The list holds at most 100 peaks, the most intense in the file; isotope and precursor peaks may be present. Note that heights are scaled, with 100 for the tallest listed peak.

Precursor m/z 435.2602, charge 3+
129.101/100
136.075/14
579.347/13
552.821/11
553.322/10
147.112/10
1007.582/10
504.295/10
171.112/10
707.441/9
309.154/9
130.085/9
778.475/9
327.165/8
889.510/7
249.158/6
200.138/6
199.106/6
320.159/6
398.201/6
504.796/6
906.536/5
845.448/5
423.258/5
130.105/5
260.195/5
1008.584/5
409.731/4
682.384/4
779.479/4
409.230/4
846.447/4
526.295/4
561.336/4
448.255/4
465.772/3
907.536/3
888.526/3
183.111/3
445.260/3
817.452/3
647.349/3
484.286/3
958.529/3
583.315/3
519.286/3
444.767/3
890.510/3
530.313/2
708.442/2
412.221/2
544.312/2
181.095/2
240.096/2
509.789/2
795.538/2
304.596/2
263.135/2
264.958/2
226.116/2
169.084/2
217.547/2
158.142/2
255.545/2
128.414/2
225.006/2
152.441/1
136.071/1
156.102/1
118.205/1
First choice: AKPTQAKGVYIK (confidence 99%)
Modified residues: none
Chemical formula: C60H102N16O16
Monoisotopic mass: 1302.7660 Da
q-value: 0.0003
Ion assignments:
129.10 y1-H2O+
130.09 y1-NH3+
130.11 y1-H2O+ iso1
136.08 Imm-Y
147.11 y1+
183.11 b2-NH3+
200.14 b2+
260.20 y2+
309.15 PTQ-H2O internal
320.16 GVY internal
327.17 PTQ internal
398.20 PTQA internal
423.26 y3+
445.26 y8-NH3++
448.26 KGVY internal
504.30 y9++
504.80 y9++ iso1
526.30 b5+
544.31 y10-NH3++
552.82 y10++
553.32 y10++ iso1
579.35 y5+
583.32 PTQAKG internal
707.44 y6+
708.44 y6+ iso1
778.48 y7+
779.48 y7+ iso1
889.51 y8-NH3+
890.51 y8-NH3+ iso1
906.54 y8+
907.54 y8+ iso1
1007.58 y9+
1008.58 y9+ iso1

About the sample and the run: Digest: trypsin. The instrument was Orbitrap Fusion Lumos, and the fragmentation method was HCD.